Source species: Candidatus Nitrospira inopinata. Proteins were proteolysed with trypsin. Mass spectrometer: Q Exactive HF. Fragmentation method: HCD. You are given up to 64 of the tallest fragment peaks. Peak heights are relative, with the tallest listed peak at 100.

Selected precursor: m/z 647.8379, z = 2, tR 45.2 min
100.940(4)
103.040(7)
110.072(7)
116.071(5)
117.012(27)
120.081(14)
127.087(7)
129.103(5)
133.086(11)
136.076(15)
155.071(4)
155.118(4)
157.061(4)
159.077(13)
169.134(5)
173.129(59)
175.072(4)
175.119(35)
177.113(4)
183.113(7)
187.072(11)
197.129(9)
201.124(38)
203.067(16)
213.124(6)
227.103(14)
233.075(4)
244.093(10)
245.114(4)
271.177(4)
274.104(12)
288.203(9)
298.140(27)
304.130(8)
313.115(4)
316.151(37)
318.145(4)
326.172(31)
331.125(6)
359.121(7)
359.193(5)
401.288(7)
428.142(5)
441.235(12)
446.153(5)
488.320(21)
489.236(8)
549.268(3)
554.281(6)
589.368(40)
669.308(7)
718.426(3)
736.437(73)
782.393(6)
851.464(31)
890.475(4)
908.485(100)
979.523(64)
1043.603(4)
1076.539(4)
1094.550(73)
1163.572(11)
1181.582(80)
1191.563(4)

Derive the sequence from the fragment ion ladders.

The uncharged mass of the precursor at m/z 647.8379 (2+) is 1293.661 Da.

y ions read from the C-terminal end; the starting point is water plus a proton (19.018):
y1 175.119: +156.101 = R
y2 288.203: +113.084 = L/I
y3 401.288: +113.085 = L/I
y4 488.320: +87.032 = S
y5 589.368: +101.048 = T
y6 736.437: +147.069 = F
y7 851.464: +115.027 = D
y8 908.485: +57.021 = G
y9 979.523: +71.038 = A
y10 1094.550: +115.027 = D
y11 1181.582: +87.032 = S
Whole peptide (MH+) minus the last y ion: 113.09 = L/I

b-ion ladder, read starting at the N-terminus, from a single proton (1.007):
b2 201.124: +200.117 = a gap (could be L/I + S, or T + V, in either order)
b3 316.151: +115.027 = D

Calculated mass 1293.656 Da; matched peptide ISDAGDFTSLIR. The steps do not tell L from I, so the letters chosen there are not shown by the ladders.

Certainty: 99%
Ion assignments: F immonium = 120.081, internal-DA-28 = 159.077, a2 = 173.129, internal-SD-28 = 175.072, y1 = 175.119, b2-18 = 183.113, internal-DA = 187.072, b2 = 201.124, internal-SD = 203.067, internal-DAG = 244.093, y2-17 = 271.177, internal-SDA = 274.104, y2 = 288.203, b3-18 = 298.140, b3 = 316.151, internal-SDAG = 331.125, internal-DAGD = 359.121, y3 = 401.288, y4 = 488.320, y5 = 589.368, y6-18 = 718.426, y6 = 736.437, y7 = 851.464, y8-18 = 890.475, y8 = 908.485, y9 = 979.523, y10-18 = 1076.539, y10 = 1094.550, y11-18 = 1163.572, y11 = 1181.582